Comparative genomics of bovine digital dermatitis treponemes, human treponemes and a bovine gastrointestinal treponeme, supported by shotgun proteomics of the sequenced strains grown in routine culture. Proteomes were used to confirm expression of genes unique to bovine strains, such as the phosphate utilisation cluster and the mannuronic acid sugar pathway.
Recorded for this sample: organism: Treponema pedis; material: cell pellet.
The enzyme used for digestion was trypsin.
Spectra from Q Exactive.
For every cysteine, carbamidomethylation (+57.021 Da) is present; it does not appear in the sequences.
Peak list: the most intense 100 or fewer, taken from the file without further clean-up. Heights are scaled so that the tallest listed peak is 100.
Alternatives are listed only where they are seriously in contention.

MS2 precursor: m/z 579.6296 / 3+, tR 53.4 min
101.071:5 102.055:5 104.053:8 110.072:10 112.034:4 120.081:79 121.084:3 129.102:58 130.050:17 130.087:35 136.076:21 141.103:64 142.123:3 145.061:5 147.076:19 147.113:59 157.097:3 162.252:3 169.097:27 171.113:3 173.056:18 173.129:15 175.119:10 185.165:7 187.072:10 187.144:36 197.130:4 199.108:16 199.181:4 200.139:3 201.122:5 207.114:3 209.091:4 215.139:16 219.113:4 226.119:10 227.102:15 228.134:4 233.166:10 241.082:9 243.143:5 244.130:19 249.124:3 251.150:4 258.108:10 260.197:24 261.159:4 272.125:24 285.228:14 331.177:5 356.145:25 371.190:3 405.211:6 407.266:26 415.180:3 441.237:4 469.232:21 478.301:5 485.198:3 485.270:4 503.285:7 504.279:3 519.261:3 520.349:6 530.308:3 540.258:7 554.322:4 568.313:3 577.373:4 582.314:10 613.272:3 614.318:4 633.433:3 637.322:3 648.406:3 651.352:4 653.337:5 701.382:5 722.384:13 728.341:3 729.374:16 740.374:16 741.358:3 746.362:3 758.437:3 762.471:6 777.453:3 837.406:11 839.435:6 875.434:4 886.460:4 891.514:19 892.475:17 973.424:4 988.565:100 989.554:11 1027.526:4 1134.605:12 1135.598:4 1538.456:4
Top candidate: TVTTPGETIDAFVTER, probability 90%
Elemental formula: C75H121N19O28 | Theoretical neutral mass: 1735.8628 Da | Precursor mass error: +2.4 ppm | Matched intensity: 14% | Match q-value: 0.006 | Protein: Citrate lyase alpha chain (citF, S5ZWB6) | Order not fixed by the main ion series: T1-V2, T3-I9, T14-E15
Ion assignments: 102.055 imm. E, 120.081 imm. F, 121.084 imm. F M+1, 173.129 a2, 175.119 y1, 201.122 b2, 244.130 y4-NH3 2+, 405.211 y3, 504.279 y4, 651.352 y5, 722.384 y6, 837.406 y7
Probable co-eluting peptide: DGVLTINKDEAVAFIK, charge 3, m/z 578.32; its peaks: 147.113 y1, 173.056 b2, 260.197 y2, 272.125 b3, 407.266 y3, 478.301 y4, 577.373 y5, 648.406 y6, 777.453 y7, 892.475 y8